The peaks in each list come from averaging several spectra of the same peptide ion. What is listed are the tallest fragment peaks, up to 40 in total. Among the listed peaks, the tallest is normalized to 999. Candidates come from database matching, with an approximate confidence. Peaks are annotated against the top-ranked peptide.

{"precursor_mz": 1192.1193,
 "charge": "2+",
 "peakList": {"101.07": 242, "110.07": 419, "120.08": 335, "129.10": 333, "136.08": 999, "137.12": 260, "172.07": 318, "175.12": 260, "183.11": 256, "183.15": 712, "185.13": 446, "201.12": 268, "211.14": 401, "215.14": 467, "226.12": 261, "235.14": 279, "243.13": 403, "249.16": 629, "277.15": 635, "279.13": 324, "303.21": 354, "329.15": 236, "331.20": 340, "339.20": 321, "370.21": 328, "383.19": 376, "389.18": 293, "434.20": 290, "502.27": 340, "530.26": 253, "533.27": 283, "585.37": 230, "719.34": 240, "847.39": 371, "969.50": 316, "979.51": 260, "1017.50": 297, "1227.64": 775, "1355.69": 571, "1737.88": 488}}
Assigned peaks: Q immonium (101.07); Y immonium (136.08); y1 (185.13); int(GAP) (226.12); a2 (249.16); b2 (277.15); int(GAPI) (339.20); int(VGNV) (370.21); y3-NH3 (383.19); int(YVGN) (434.20); b5-NH3 (530.26); y6 (719.34); y7 (847.39); y9 (1017.50); y11 (1227.64); y13 (1355.69); y17 (1737.88)
Candidates:
* IYVGNVPIGDGAPIAVQSMTNTR[+10.0083] - 90%
Share of listed intensity explained: 49% | Source protein: 4-hydroxy-3-methylbut-2-en-1-yl diphosphate synthase (flavodoxin) (ispG, P62620) | Position in protein: 15-37 | Order not shown by the fragments: I1-Y2, V3-V6, P7-D10, G11-A12, P13-I14, A15-V16, S18-T22

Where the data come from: Source species: Escherichia coli. Fragmented using HCD.